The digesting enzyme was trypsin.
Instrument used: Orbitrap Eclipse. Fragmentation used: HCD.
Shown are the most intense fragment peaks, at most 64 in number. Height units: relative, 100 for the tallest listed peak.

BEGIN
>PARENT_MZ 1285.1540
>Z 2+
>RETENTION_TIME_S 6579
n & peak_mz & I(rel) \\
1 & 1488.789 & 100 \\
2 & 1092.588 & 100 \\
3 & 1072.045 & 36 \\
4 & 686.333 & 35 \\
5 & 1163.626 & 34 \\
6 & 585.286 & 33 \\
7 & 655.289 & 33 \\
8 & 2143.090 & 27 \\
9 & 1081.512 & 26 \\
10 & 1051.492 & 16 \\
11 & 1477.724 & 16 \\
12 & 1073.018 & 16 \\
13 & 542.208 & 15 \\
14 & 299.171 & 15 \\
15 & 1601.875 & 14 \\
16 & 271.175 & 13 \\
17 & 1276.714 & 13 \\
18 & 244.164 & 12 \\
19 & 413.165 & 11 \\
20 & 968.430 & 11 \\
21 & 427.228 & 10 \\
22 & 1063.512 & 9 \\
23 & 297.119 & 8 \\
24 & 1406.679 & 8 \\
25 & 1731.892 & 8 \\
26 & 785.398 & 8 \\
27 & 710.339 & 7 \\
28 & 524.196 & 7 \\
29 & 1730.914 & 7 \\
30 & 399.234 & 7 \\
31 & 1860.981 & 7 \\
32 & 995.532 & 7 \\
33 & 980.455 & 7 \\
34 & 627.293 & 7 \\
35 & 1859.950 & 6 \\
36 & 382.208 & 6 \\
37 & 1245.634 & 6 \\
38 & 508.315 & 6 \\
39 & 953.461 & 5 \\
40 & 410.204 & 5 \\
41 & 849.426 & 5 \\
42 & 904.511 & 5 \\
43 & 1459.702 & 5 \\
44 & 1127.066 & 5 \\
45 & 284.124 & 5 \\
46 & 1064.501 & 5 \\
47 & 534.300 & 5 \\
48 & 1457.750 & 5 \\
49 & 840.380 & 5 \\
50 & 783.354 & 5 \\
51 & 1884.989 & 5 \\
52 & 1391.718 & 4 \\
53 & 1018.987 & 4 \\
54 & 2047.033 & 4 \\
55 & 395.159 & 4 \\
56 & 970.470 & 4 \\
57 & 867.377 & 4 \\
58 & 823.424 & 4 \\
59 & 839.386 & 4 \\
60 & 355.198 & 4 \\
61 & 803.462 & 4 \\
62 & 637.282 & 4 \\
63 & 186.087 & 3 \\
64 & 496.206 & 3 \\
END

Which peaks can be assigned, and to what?
1488.789 -> y14; 1092.588 -> y10; 1072.045 -> y20 2+; 686.333 -> y6; 1163.626 -> y11; 585.286 -> y5; 655.289 -> internal-PGEEEL; 2143.090 -> y20; 1081.512 -> b11; 1477.724 -> b15; 542.208 -> internal-PGEEE; 299.171 -> b4; 1601.875 -> y15; 271.175 -> a4; 1276.714 -> y12; 244.164 -> y2; 413.165 -> internal-PGEE; 968.430 -> b10; 427.228 -> b5; 1063.512 -> b11-H2O; 1406.679 -> b14; 785.398 -> y7; 710.339 -> b8; 1730.914 -> y16; 399.234 -> a5; 995.532 -> y9; 1859.950 -> y17; 508.315 -> internal-PPLVT; 410.204 -> b5-NH3; 1459.702 -> b15-H2O; 1127.066 -> y21-H2O 2+; 284.124 -> internal-PGE; 1064.501 -> b11-NH3; 1391.718 -> y13; 839.386 -> b9; 355.198 -> y3-H2O; 186.087 -> b3

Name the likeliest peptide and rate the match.
GAGLQPGEEELPDIAPPLVTPDEPK, secure

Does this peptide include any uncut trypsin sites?
No, none.

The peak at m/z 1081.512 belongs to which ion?
What appears at m/z 1081.512 is b11, namely the first 11 residues (GAGLQPGEEEL), charge 1+.

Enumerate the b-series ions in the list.
b3, b4, b5, b8, b9, b10, b11, b14 and b15.

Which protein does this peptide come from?
Ubiquitin carboxyl-terminal hydrolase (Usp5, A0A8C2QCW6), residues 604 to 628 (shared; other genes: 2).